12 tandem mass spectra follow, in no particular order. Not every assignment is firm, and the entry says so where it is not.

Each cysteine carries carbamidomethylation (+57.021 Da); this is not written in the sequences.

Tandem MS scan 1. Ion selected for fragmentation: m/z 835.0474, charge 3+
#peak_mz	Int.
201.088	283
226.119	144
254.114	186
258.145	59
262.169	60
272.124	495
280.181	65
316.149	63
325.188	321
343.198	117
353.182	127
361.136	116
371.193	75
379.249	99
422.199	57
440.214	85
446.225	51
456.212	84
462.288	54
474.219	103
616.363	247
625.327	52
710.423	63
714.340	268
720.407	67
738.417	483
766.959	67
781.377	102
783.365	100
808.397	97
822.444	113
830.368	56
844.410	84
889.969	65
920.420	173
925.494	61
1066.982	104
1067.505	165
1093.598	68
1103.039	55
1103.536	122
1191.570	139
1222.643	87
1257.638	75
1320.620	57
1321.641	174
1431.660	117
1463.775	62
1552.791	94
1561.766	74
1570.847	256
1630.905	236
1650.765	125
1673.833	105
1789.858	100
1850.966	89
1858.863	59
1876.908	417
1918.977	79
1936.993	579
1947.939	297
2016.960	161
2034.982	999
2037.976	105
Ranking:
* EAAVSASDILQESAIHS[Phospho]PGT[Phospho]VEK[Label:2H(4)], probability 99%
Modified residues: phosphorylation on S17, phosphorylation on T20 and a SILAC label on K23
Explained intensity: 54%
Fragment assignments: b2 201.088; b3-H2O 254.114; int AVS 258.145; y2-H2O 262.169; b3 272.124; y2 280.181; int SDI 316.149; a4 343.198; b4-H2O 353.182; int SASD 361.136; b4 371.193; y3 379.249; b5-H2O 440.214; y4-H3PO4 462.288; y6-H3PO4 616.363; y6 714.340; y14-H3PO4 2+ 781.377; y7-H3PO4 783.365; y14 2+ 830.368; b9 844.410; y8-H3PO4 920.420; y19 2+ 1066.982; y21-H3PO4 2+ 1103.039; y21-H3PO4 2+ 13C 1103.536; y11-H3PO4 1191.570; y12-H3PO4 1320.620; y14-H3PO4 1561.766; y16-H3PO4 1789.858; y17-H3PO4 1876.908; y18-H3PO4 1947.939; y19-H3PO4 2034.982

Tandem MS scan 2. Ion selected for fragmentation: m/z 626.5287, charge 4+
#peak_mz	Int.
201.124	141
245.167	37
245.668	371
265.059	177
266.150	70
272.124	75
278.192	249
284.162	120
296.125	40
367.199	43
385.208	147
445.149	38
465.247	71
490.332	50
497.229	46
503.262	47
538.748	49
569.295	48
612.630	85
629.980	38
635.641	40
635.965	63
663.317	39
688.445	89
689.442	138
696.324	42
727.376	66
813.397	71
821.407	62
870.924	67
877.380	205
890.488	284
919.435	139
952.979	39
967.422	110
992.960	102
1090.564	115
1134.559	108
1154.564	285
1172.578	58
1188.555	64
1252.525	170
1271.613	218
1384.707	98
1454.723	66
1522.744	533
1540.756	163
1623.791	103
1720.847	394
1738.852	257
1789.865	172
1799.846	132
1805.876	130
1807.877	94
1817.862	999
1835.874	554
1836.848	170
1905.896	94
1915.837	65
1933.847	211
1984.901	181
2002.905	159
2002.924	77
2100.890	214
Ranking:
* LSTTPS[Phospho]PTSS[Phospho]LHEDGVEDFR[Label:13C(6)]R[Label:13C(6)], probability 50%
* LSTTPS[Phospho]PTS[Phospho]SLHEDGVEDFR[Label:13C(6)]R[Label:13C(6)], probability 15%
* LSTT[Phospho]PSPTSS[Phospho]LHEDGVEDFR[Label:13C(6)]R[Label:13C(6)], probability 10%
* LST[Phospho]TPSPTSS[Phospho]LHEDGVEDFR[Label:13C(6)]R[Label:13C(6)], probability 5%
Too few site-determining ions to place the modification firmly.
Fragment assignments for the leading candidate: b2 201.124; y3 2+ 245.668; int DGV 272.124; b3-H2O 284.162; b4-H2O 385.208; y3 490.332; y8 2+ 503.262; b6-H3PO4 569.295; y14-H3PO4 2+ 821.407; y7 890.488; y9 1134.559; y10 1271.613; y11 1384.707; y13-H3PO4 1540.756; y15-H3PO4 1738.852; y15 1836.848; y17-H3PO4 2002.905; y17 2100.890

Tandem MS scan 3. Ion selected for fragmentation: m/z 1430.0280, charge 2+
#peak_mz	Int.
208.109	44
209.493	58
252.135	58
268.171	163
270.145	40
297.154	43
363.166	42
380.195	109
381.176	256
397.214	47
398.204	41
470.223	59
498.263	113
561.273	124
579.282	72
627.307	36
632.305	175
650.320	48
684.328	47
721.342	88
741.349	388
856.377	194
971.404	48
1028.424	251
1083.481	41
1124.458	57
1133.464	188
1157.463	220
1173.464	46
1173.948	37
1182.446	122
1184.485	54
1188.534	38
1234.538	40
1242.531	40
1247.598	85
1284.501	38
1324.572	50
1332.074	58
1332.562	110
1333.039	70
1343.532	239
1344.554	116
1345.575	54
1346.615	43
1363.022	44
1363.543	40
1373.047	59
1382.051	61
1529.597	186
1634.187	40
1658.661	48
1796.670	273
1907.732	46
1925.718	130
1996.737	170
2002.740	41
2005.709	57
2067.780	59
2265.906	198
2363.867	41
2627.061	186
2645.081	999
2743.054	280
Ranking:
* QPATPTAAES[Phospho]S[Phospho]EGEGEEGDDGGETESR[Label:13C(6)], probability 98%
Modified residues: phosphorylation on S10, phosphorylation on S11 and a heavy SILAC label on R27
Explained intensity: 40%
Fragment assignments: b2-H2O 208.109; int PAT-H2O 252.135; y2 268.171; int PAT 270.145; b3 297.154; b4-H2O 380.195; b4-NH3 381.176; y3 397.214; b4 398.204; int PTAAE 470.223; y4 498.263; b6-NH3 579.282; y5 627.307; b7-NH3 650.320; y6 684.328; y7 741.349; y8 856.377; y9 971.404; y10 1028.424; y11 1157.463; y23-H3PO4 2+ 1182.446; y13 1343.532; y15 1529.597; y23-H3PO4 2363.867

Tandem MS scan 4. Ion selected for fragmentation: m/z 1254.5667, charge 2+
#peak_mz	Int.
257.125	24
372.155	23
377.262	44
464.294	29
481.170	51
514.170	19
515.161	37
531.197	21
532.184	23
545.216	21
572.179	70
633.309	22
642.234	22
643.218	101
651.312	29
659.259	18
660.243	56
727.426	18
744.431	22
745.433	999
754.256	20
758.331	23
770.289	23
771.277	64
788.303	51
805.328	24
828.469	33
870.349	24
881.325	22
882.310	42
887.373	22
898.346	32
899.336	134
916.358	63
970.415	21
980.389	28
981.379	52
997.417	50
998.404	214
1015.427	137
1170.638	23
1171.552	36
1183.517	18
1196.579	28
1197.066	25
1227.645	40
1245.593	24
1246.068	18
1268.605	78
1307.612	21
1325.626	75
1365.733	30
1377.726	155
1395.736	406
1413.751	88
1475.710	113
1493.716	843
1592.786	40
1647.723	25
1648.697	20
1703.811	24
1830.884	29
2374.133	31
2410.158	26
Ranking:
* QENCGAQQVPAGPGTST[Phospho]PPSSPVR[Label:13C(6)], probability 85%
* QENCGAQQVPAGPGTS[Phospho]TPPSSPVR[Label:13C(6)], probability 10%
Too few site-determining ions to place the modification firmly.
Modified residues: phosphorylation on T17 and a heavy SILAC label on R24
Explained intensity: 81%
Fragment assignments for the leading candidate: int QQ 257.125; b3 372.155; y3 377.262; y4 464.294; b4-H2O 514.170; b4-NH3 515.161; b4 532.184; b5-NH3 572.179; b6-H2O 642.234; b6-NH3 643.218; b6 660.243; y7-H2O 727.426; y7 745.433; b7-H2O 770.289; b7-NH3 771.277; b7 788.303; y8-H3PO4 828.469; b8-H2O 898.346; b8-NH3 899.336; b8 916.358; b9-H2O 997.417; b9-NH3 998.404; b9 1015.427; y11 1171.552; b11 1183.517; y13-H3PO4 1227.645; p-NH3 2+ 1246.068; y12 1268.605; y13-H2O 1307.612; y13 1325.626; y15-H3PO4 1395.736; y15-H2O 1475.710; y15 1493.716; y16 1592.786; y17-NH3 1703.811; y18-H2O 1830.884

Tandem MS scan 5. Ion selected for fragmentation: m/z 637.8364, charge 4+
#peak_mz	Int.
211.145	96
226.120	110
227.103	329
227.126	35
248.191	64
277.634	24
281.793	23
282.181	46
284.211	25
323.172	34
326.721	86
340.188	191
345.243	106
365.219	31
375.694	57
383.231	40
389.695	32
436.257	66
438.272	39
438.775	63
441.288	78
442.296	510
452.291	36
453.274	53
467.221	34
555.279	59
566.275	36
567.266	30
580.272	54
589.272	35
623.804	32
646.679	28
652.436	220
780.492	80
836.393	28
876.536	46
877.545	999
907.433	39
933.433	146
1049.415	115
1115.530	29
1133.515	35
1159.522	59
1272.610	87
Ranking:
* GIPLATGDTS[Phospho]PEPELLPGAPLPPPK[Label:2H(4)], probability 70%
* GIPLATGDT[Phospho]SPEPELLPGAPLPPPK[Label:2H(4)], probability 10%
* GIPLAT[Phospho]GDTSPEPELLPGAPLPPPK[Label:2H(4)], probability 10%
Too few site-determining ions to place the modification firmly.
Fragment assignments for the leading candidate: int IP 211.145; int PGA 226.120; int PE 227.103; int PGA 13C 227.126; y2 248.191; int PLA 282.181; int PGAP 323.172; y6 2+ 326.721; int PEL 340.188; y3 345.243; int PLAT 383.231; int PGAPL 436.257; y4 442.296; b5 452.291; int PELL 453.274; int PLATGD 555.279; y6 652.436; y8 780.492; y9 877.545

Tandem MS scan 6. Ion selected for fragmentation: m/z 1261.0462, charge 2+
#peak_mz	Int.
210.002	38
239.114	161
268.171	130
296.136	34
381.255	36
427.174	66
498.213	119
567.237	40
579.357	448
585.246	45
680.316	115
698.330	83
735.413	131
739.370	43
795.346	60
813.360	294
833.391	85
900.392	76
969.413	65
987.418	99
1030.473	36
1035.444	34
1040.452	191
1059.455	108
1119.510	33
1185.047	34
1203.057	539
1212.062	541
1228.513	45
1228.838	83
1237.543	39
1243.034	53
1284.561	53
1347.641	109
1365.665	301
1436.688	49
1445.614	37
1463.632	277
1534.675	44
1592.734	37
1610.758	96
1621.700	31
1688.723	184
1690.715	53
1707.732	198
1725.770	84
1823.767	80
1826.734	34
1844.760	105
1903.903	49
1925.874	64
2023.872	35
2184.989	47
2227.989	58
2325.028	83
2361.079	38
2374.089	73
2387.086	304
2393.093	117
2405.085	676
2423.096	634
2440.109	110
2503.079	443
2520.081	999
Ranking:
* HTGMASIDSSAPETTSDSS[Phospho]PTLSR[Label:13C(6)], probability 95%
Modified residues: phosphorylation on S19 and a heavy SILAC label on R24
Explained intensity: 46%
Fragment assignments: b2 239.114; y2 268.171; b3 296.136; y3 381.255; b4 427.174; b5 498.213; b6-H2O 567.237; y5 579.357; b6 585.246; b7-H2O 680.316; b7 698.330; y7-H3PO4 735.413; b8-H2O 795.346; b8 813.360; y7 833.391; b9 900.392; b10-H2O 969.413; b10 987.418; y9 1035.444; b11-H2O 1040.452; p-H3PO4 2+ 1212.062; y11 1237.543; b13 1284.561; y13-H3PO4 1365.665; y14-H3PO4 1436.688; y13-H2O 1445.614; y13 1463.632; y14 1534.675; y16-H3PO4 1610.758; y15 1621.700; b17 1688.723; y16-H2O 1690.715; y17-H3PO4 1725.770; y17 1823.767; b19-H3PO4 1844.760; y19 2023.872; y22-H3PO4 2184.989

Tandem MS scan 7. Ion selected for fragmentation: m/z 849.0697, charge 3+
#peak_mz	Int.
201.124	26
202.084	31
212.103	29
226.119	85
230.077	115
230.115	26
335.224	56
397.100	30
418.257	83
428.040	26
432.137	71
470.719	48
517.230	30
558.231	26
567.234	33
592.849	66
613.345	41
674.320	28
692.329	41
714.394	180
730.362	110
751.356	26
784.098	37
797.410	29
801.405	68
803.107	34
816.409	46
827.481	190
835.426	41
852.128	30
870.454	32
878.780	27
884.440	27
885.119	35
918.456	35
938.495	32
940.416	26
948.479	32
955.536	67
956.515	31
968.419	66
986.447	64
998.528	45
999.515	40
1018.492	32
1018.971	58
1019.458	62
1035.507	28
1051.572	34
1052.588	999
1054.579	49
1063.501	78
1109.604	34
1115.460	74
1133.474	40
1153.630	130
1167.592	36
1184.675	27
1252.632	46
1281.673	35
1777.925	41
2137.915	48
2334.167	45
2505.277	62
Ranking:
* EQTLHT[Phospho]PVM[Oxidation]MQTPQLTSTIMR[Label:13C(6)], probability 80%
* EQT[Phospho]LHTPVM[Oxidation]MQTPQLTSTIMR[Label:13C(6)], probability 15%
Too few site-determining ions to place the modification firmly.
Fragment assignments for the leading candidate: int PQ 226.119; a2 230.115; b9-H2O 2+ 558.231; b9 2+ 567.234; y5 613.345; b6-H3PO4 692.329; y6 714.394; p-H3PO4 3+ 816.409; y7 827.481; y8-NH3 938.495; y8 955.536; b8-H2O 968.419; b8 986.447; b9-H3PO4 1035.507; y9 1052.588; b9-H2O 1115.460; b9 1133.474; y10 1153.630; y11 1281.673

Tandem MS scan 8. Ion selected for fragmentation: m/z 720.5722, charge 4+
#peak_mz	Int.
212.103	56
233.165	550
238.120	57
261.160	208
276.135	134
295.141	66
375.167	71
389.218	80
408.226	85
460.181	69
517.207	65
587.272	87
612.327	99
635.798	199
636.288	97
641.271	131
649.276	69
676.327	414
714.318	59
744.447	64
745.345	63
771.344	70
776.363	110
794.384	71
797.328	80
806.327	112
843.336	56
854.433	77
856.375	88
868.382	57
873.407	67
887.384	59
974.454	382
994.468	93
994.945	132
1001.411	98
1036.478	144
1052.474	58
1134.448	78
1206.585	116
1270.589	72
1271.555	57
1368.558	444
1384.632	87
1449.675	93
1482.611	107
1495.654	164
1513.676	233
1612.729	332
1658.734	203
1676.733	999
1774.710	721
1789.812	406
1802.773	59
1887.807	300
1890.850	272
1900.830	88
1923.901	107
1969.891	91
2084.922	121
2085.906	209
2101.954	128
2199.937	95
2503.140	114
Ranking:
* IFQGSFGGPTLYENPHYQS[Phospho]PNM[Oxidation]HR[Label:13C(6)], probability 99%
Modified residues: phosphorylation on S19, oxidation on M22 and a heavy SILAC label on R24
Explained intensity: 64%
Fragment assignments: int NP 212.103; a2 233.165; b2 261.160; int FQ 276.135; b3 389.218; y9-H3PO4 2+ 587.272; y5-CH4SO 612.327; y10-H3PO4 2+ 635.798; y5 676.327; y6-H3PO4 745.345; b8-H2O 776.363; b8 794.384; y12-H2O 2+ 797.328; y12 2+ 806.327; y6 843.336; b16 2+ 873.407; y16-H3PO4 2+ 994.468; y8-H3PO4 1036.478; y8 1134.448; y10-H3PO4 1270.589; y10 1368.558; y11-H3PO4 1384.632; y11 1482.611; y12-H3PO4 1513.676; y13-H3PO4 1676.733; y13 1774.710; y14-H3PO4 1789.812; y14 1887.807; y16 2085.906; y18-H3PO4 2101.954; y18 2199.937

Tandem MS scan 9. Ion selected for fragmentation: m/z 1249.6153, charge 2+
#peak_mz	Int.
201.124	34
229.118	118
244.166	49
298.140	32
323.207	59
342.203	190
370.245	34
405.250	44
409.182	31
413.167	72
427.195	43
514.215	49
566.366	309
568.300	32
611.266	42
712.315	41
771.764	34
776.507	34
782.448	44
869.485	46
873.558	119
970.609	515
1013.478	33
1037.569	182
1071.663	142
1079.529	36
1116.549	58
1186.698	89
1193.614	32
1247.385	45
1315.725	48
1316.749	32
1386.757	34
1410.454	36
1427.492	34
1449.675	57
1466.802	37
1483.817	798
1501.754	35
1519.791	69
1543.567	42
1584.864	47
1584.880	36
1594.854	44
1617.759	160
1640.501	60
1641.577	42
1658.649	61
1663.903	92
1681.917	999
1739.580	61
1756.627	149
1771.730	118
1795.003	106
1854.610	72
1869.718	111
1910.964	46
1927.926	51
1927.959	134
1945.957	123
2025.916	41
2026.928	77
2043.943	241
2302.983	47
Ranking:
* DLILPNGGTPAGTSS[Phospho]PASSSSLLNR[Label:13C(6)], probability 70%
* DLILPNGGTPAGTS[Phospho]SPASSSSLLNR[Label:13C(6)], probability 15%
Too few site-determining ions to place the modification firmly.
Fragment assignments for the leading candidate: a2 201.124; b2 229.118; b3 342.203; int PNGGT 427.195; y7 782.448; y8 869.485; y21-H2O 2+ 1013.478; y10 1037.569; y12-H3PO4 1193.614; y14 1449.675; y16-H3PO4 1519.791; y16 1617.759; y21-H3PO4 1945.957; y21-NH3 2026.928; y21 2043.943

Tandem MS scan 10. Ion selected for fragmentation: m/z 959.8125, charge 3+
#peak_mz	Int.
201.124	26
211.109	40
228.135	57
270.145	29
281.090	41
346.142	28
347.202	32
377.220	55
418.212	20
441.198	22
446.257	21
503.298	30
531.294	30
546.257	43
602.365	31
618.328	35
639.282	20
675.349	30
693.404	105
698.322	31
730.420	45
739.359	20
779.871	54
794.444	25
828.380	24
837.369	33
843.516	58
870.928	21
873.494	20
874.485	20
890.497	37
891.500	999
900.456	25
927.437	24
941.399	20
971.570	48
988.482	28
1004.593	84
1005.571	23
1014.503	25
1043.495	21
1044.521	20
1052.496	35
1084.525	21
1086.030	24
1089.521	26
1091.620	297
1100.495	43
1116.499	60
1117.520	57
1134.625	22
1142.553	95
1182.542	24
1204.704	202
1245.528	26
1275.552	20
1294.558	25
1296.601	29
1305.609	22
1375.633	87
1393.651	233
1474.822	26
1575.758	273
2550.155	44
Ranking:
* VT[Phospho]PPPGSGPQNQYGNVLSLPTPTSGLGR[Label:13C(6)], probability 85%
* VTPPPGS[Phospho]GPQNQYGNVLSLPTPTSGLGR[Label:13C(6)], probability 15%
Too few site-determining ions to place the modification firmly.
Modified residues: phosphorylation on T2 and a heavy SILAC label on R28
Explained intensity: 62%
Fragment assignments for the leading candidate: int LS 201.124; int GLG 228.135; b2 281.090; y7 2+ 347.202; b4-H3PO4 377.220; y9 2+ 446.257; b6-H3PO4 531.294; b7-H3PO4 618.328; b8-H3PO4 675.349; y7 693.404; y8 794.444; y9-H2O 873.494; y9-NH3 874.485; y9 891.500; b10-H3PO4 900.456; y10 1004.593; b11-H3PO4 1014.503; y11 1091.620; b12-H3PO4 1142.553; y12 1204.704; b13-H3PO4 1305.609; y15 1474.822; b16-H3PO4 1575.758

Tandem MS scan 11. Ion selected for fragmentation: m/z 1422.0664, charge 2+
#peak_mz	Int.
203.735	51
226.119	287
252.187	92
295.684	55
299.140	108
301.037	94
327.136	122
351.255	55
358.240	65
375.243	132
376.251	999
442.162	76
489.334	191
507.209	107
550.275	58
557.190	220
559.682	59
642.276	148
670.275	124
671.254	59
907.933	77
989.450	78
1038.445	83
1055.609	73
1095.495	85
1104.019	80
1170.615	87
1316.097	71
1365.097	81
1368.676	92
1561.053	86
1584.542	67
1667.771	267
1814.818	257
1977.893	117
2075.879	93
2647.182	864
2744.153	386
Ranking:
* YYDDIYFDS[Phospho]DS[Phospho]EDEDR[Label:13C(6)]AVQVTK[Label:2H(4)], probability 70%
* YYDDIY[Phospho]FDSDS[Phospho]EDEDR[Label:13C(6)]AVQVTK[Label:2H(4)], probability 10%
* YYDDIY[Phospho]FDS[Phospho]DSEDEDR[Label:13C(6)]AVQVTK[Label:2H(4)], probability 10%
Too few site-determining ions to place the modification firmly.
Fragment assignments for the leading candidate: y2 252.187; a2 299.140; b2 327.136; y3 351.255; b3 442.162; int YDDI 507.209; b4 557.190; a5 642.276; b5 670.275; y17-H3PO4 2+ 1038.445; y9 1055.609; y17-H3PO4 2075.879

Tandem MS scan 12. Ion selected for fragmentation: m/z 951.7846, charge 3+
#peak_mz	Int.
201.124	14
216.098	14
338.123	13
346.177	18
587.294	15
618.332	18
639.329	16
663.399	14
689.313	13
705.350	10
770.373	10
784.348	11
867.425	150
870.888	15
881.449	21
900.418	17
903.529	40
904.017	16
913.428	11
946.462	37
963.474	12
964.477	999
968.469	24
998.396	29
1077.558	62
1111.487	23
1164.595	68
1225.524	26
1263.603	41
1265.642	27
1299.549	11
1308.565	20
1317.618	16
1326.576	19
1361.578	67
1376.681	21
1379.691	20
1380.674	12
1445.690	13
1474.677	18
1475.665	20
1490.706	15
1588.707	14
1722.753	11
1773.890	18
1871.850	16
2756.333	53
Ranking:
* LSYPPHSVS[Phospho]PTDINTSLPPMSSFHR[Label:13C(6)], probability 55%
* LSYPPHSVSPT[Phospho]DINTSLPPMSSFHR[Label:13C(6)], probability 35%
Too few site-determining ions to place the modification firmly.
Fragment assignments for the leading candidate: b2 201.124; int NT 216.098; b3-H2O 346.177; y5 639.329; y6 770.373; y7 867.425; b8 881.449; y8-H2O 946.462; y8 964.477; y9 1077.558; y10 1164.595; b12-H3PO4 1263.603; y11 1265.642; b12 1361.578; b13-H3PO4 1376.681; y12 1379.691; b13 1474.677; b14 1588.707; b17-H2O 1871.850

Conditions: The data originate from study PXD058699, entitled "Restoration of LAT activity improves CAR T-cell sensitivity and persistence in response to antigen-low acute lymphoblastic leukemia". Sample: Homo sapiens. Proteins were subjected to digestion with trypsin. Instrument used: Q Exactive HF-X. These are deconvoluted peaks, so an ion of higher charge, the precursor included, can appear at its 1+ m/z.